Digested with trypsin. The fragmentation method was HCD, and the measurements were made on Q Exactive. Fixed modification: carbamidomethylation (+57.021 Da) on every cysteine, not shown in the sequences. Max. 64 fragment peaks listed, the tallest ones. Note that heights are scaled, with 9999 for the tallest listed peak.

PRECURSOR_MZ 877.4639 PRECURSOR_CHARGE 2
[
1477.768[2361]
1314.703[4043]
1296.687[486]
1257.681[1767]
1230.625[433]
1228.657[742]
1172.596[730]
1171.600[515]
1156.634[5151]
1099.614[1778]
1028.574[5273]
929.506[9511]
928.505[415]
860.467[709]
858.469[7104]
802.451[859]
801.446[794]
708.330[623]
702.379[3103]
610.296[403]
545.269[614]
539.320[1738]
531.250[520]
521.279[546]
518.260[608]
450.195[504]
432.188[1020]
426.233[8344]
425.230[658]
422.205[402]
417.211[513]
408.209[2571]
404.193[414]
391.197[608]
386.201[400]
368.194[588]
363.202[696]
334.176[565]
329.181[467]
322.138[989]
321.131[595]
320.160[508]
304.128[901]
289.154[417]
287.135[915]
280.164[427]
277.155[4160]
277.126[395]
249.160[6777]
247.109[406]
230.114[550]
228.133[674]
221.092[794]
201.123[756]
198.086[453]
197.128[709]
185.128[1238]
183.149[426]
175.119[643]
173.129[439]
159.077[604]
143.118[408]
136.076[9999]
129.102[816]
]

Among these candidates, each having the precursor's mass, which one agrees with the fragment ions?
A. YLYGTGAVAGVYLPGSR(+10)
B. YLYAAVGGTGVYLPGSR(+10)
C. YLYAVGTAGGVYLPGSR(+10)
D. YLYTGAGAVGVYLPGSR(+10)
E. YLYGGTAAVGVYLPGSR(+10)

Result: A, YLYGTGAVAGVYLPGSR(+10).

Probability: 99%
Assigned peaks: 136.076 (imm(Y)) | 159.077 (int GT) | 185.128 (y1) | 221.092 (int YG) | 228.133 (int GAV) | 230.114 (int TGA) | 249.160 (a2) | 277.155 (b2) | 287.135 (int GTGA) | 304.128 (int YGT-H2O) | 320.160 (int GVY) | 322.138 (int YGT) | 329.181 (y3) | 334.176 (int LYG) | 391.197 (int AGVY) | 422.205 (b3-H2O) | 426.233 (y4) | 539.320 (y5) | 702.379 (y6) | 708.330 (b7-H2O) | 801.446 (y7) | 858.469 (y8) | 929.506 (y9) | 1028.574 (y10) | 1099.614 (y11) | 1156.634 (y12) | 1257.681 (y13) | 1296.687 (y14-H2O) | 1314.703 (y14) | 1477.768 (y15)